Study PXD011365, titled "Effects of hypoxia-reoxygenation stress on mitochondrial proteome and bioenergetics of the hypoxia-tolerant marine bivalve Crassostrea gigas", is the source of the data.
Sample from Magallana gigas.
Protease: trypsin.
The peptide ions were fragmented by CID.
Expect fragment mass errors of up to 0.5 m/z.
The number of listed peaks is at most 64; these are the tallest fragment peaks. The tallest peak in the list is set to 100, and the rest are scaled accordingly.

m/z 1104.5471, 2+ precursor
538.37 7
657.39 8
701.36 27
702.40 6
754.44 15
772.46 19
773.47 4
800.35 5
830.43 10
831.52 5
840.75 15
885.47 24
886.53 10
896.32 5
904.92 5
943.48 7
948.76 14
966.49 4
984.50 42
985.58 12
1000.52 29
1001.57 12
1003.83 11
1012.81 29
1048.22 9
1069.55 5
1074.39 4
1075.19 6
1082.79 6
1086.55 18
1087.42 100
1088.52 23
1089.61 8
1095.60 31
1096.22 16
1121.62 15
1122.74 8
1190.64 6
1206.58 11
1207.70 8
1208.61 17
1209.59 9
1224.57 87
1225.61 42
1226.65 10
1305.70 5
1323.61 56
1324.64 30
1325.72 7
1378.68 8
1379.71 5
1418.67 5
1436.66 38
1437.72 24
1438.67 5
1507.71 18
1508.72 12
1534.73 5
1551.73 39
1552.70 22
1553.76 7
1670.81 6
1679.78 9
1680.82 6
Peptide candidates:
1) IAGASEKDIVHSGLEYTMMR 0.99
Calculated mass: 2207.0715 Da | Precursor error: +3.7 ppm | Matched intensity: 90% | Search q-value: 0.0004 | Neutral mass: 2207.080 Da
Peak annotations:
538.37: y4
657.39: b7
701.36: y5
702.40: y5 isotope
754.44: b8-H2O or b15^2+
772.46: b8
773.47: b8 isotope
830.43: y6
831.52: y6 isotope
840.75: y14^2+
885.47: b9
886.53: b9 isotope
904.92: y15^2+
943.48: y7
948.76: y16^2+
966.49: b10-H2O
984.50: b10
985.58: b10 isotope
1000.52: y8
1001.57: y8 isotope
1012.81: y18^2+
1048.22: y19^2+
1069.55: y9-H2O
1087.42: y9
1088.52: y9 isotope
1095.60: precursor-H2O^2+
1121.62: b11
1122.74: b11 isotope
1190.64: b12-H2O
1206.58: y10-H2O
1207.70: y10-H2O isotope
1208.61: b12
1209.59: b12 isotope
1224.57: y10
1225.61: y10 isotope
1305.70: y11-H2O
1323.61: y11
1324.64: y11 isotope
1378.68: b14
1379.71: b14 isotope
1418.67: y12-H2O
1436.66: y12
1437.72: y12 isotope
1507.71: b15
1508.72: b15 isotope
1534.73: y13-NH3
1551.73: y13
1552.70: y13 isotope
1670.81: b16
1679.78: y14
1680.82: y14 isotope